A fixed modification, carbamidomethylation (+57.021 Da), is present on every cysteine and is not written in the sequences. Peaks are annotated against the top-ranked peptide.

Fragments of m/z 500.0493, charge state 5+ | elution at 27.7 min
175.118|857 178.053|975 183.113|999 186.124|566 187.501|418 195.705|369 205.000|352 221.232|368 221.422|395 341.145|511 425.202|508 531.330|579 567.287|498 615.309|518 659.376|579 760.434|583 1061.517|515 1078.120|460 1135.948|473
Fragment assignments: 175.12 [y1] | 760.43 [y7] | 659.38 [y6] | 531.33 [y4] | 615.31 [y12(2+)] | 1061.52 [y10] | 341.15 [PAGD internal] | 425.20 [b8-18(2+)]
Candidate peptides:
1. LMELHGEGGGTGKPAGDETGAKVER | strong
Formula: C103H170N32O38S | Calculated mass: 2495.2075 Da | Precursor error: +1.1 ppm | Cleavages seen: 6 of 24 | Protein: Small ribosomal subunit protein eS1A (rps3a-a, Q801S3) | Position in protein: 228-252 | Species: Xenopus laevis | Neutral mass: 2495.210 Da | Order not fixed by the main ion series: L1-K13, P14-A15, G16-E18, G20-A21, K22-E24

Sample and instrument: The sample was prepared from Xenopus laevis. Formaldehyde cross-linked oocyte lysate, Sephacryl S400 size-exclusion, immunoprecipitation of void fractions, tryptic digestion, C18 Sep-Pak desalting; 90 min reversed-phase C18 gradient on Agilent 1200 HPLC with Q Exactive Plus. Recorded for this sample: material: oocyte lysate, cross-linked, size-exclusion void-volume fractions; time: stage II oocyte; treatment: control IgG immunoprecipitation. Cleaved with trypsin.